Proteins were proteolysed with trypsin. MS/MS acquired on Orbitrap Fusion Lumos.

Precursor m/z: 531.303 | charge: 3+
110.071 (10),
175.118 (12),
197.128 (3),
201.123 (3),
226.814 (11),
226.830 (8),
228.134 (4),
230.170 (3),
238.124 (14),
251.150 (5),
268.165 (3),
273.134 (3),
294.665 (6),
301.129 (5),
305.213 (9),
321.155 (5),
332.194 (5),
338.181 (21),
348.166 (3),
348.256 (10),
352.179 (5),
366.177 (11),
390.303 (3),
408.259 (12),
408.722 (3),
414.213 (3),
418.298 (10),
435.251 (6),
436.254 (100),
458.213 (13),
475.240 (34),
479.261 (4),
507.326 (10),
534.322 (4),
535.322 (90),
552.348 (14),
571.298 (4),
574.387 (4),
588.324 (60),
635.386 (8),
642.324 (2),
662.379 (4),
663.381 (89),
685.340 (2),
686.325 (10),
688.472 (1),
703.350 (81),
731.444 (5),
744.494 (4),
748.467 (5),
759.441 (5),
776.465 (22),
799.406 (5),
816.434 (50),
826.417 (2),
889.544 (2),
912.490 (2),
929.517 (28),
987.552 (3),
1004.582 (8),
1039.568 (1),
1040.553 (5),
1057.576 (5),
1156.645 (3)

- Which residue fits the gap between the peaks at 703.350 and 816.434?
  The observed gap, 113.084, agrees with the residue mass of leucine or isoleucine (L/I), 113.084.

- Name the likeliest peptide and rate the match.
  [+304.2071]-MVQLLDIHYR
Probability correct: 0.99

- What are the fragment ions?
  y1 (175.118), y2 (338.181), y3 (475.240), y3++ (238.124), y4 (588.324), y4++ (294.665), y5 (703.350), y5++ (352.179), y6 (816.434), y6++ (408.722), y7 (929.517), y8 (1057.576), y9 (1156.645), b1 (436.254), b2 (535.322), b3 (663.381), b4 (776.465), b5 (889.544), b6 (1004.582), y2-NH3 (321.155), y3-NH3 (458.213), y4-NH3 (571.298), y5-H2O (685.340), y5-NH3 (686.325), y6-NH3 (799.406), y7-NH3 (912.490), y8-H2O (1039.568), y8-NH3 (1040.553), b4-NH3 (759.441), b6-NH3 (987.552), a1 (408.259), a2 (507.326), a3 (635.386), a4 (748.467), int(VQ) (228.134), int(IH) (251.150), int(HY-CO) (273.134), int(HY) (301.129), int(DIH) (366.177), int(IHY) (414.213), int(LDIH) (479.261), Imm-H (110.071), cleaved tag (305.213)

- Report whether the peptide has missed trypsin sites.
  Zero.

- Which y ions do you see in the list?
  y1, y2, y3, y4, y5, y6, y7, y8 and y9.

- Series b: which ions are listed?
  b1, b2, b3, b4, b5 and b6.

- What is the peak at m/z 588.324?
  The annotation at m/z 588.324 is y4, which stands for the last 4 residues (IHYR), charge 1+.